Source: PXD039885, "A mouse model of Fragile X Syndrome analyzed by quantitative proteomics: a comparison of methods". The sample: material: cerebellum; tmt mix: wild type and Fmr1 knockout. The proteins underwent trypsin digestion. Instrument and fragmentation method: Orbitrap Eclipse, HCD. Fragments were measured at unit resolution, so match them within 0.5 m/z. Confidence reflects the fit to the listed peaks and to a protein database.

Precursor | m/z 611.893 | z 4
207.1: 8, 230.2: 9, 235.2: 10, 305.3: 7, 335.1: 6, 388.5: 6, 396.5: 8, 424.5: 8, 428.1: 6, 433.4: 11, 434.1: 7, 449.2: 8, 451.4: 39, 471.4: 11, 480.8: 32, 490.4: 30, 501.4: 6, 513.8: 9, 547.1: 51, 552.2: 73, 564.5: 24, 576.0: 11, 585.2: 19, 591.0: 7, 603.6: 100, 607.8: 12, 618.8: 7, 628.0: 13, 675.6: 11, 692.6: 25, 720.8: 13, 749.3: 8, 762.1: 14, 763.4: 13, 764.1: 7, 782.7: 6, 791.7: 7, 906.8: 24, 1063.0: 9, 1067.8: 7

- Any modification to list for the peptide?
  Yes. On the peptide: a TMTpro tag on the N-terminus, a TMTpro tag on K2 and a TMTpro tag on K13.

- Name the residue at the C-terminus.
  Residue: lysine (K).

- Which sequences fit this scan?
  [TMTpro]-EK[TMTpro]LILPHVDVQLK[TMTpro]
Estimated confidence: 99%

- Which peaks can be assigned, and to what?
  451.4 (y1), 564.5 (y2), 692.6 (y3), 791.7 (y4), 396.5 (y4^2), 906.8 (y5), 490.4 (b3^2), 547.1 (b4^2), 603.6 (b5^2), 720.8 (b7^2), 480.8 (b7^3), 552.2 (b9^3), 585.2 (b10^3), 628.0 (b11^3), 433.4 (y1-H2O), 675.6 (y3-NH3), 607.8 (precursor-H2O^4)

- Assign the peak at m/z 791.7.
  Identity of m/z 791.7: y4 - the last 4 residues (VQLK), charge 1+.